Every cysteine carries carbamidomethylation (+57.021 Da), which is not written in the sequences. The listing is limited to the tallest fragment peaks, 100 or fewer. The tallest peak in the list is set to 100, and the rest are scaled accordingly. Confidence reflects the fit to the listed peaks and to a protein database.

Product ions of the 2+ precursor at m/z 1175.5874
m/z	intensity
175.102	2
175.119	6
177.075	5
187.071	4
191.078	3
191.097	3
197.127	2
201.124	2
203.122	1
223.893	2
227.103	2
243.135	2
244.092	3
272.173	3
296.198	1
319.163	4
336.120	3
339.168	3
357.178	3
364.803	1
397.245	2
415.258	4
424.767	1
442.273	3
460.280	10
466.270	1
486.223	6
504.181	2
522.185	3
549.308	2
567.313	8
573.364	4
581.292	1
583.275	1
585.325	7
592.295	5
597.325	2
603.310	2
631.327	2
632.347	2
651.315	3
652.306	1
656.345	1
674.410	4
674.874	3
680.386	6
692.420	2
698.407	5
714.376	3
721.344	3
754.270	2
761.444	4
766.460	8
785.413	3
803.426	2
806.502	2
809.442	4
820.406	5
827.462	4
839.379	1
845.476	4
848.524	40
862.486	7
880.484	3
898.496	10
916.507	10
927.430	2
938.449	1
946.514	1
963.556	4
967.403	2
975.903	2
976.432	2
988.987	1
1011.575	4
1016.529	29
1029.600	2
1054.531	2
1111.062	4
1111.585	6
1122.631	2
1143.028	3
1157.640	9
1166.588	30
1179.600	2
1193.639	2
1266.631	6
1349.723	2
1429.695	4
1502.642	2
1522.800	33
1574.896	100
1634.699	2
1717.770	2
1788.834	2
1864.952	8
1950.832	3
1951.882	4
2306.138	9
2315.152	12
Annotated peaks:
m/z 175.119: y1
m/z 243.135: b2
m/z 272.173: y2
m/z 339.168: b3-H2O
m/z 357.178: b3
m/z 486.223: b4
m/z 581.292: b5-H2O
m/z 597.325: y10^2
m/z 848.524: y7
m/z 927.430: b9
m/z 946.514: y8-NH3
m/z 963.556: y8
m/z 988.987: y18-NH3^2
m/z 1054.531: y19^2
m/z 1111.062: y20^2
m/z 1166.588: precursor-H2O^2
m/z 1193.639: y10
m/z 1502.642: b14
m/z 1522.800: y13
m/z 1864.952: y17
Suggested sequence: EINELGGDVTETEDGLHIRPR
Probability correct: 99%
Other candidates: none in contention
Molecular formula: C98H160N30O37
Calculated mass: 2349.1561 Da
Error: +1.8 ppm
Share of listed intensity explained: 27%
Bonds covered: 11 of 20
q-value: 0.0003
Taxon: Streptomyces rimosus
Residues the ladder does not order: L5-D8, T10-E11, T12-E13, G15-R19

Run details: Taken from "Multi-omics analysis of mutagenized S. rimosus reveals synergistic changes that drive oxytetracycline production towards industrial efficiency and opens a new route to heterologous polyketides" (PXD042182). The analysed material came from Streptomyces rimosus subsp. rimosus. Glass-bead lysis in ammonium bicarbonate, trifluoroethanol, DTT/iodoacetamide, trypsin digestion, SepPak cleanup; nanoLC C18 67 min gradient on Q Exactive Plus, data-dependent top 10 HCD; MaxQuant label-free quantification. Recorded for this sample: material: cells. Digestion protease: trypsin. Fragment m/z values are singly charged equivalents where a charge could be assigned, and as recorded otherwise.